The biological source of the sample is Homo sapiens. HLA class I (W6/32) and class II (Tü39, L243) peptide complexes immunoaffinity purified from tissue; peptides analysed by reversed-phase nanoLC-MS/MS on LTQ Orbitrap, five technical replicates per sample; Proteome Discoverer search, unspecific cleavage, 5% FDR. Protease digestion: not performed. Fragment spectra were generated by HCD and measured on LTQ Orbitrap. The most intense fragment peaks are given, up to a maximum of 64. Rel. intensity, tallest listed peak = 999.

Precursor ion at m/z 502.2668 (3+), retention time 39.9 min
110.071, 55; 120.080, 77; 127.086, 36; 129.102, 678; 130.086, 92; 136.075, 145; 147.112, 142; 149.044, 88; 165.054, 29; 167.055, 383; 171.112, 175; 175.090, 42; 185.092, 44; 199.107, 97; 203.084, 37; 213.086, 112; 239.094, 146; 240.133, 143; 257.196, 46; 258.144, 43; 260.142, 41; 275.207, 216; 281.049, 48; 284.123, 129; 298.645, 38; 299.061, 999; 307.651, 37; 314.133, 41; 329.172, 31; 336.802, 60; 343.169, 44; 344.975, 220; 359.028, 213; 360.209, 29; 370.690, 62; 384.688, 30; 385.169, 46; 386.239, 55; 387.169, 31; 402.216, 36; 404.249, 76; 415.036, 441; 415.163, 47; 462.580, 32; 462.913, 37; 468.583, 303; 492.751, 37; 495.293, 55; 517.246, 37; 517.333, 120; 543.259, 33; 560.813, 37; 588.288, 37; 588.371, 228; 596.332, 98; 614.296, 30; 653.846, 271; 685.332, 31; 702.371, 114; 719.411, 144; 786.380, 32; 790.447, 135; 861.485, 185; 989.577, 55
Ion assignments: 147.112 [y1 +K]; 275.207 [y2 +K]; 404.249 [y3 +E]; 517.333 [y4 +L]; 588.371 [y5 +A]; 719.411 [y6 +M]; 360.209 [y6^2]; 790.447 [y7 +A]; 861.485 [y8 +A]; 989.577 [y9 +K]; 495.293 [y9^2]; 560.813 [y10^2 +M]; 596.332 [y11^2 +A]; 653.846 [y12^2 +D]; 702.371 [y13^2 +P]; 468.583 [y13^3]; 199.107 [b2 +TP]; 314.133 [b3 +D]; 385.169 [b4 +A]; 786.380 [b8]; 129.102 [y1-H2O]; 130.086 [y1-NH3]; 257.196 [y2-H2O]; 386.239 [y3-H2O]; 384.688 [b8-H2O^2]; 171.112 [a2]; 284.123 [internal PDA]; 402.216 [internal AMKA]; 415.163 [internal PDAM]; 543.259 [internal PDAMK]; 614.296 [internal PDAMKA]
Candidate: TPDAMKAAMALEKK
Conf.: confident
PTMs: none
Error: -0.2 ppm
From protein: Ferritin light chain (FTL, P02792)
Species: Homo sapiens
Neutral mass: 1503.779 Da
Order taken from the database: none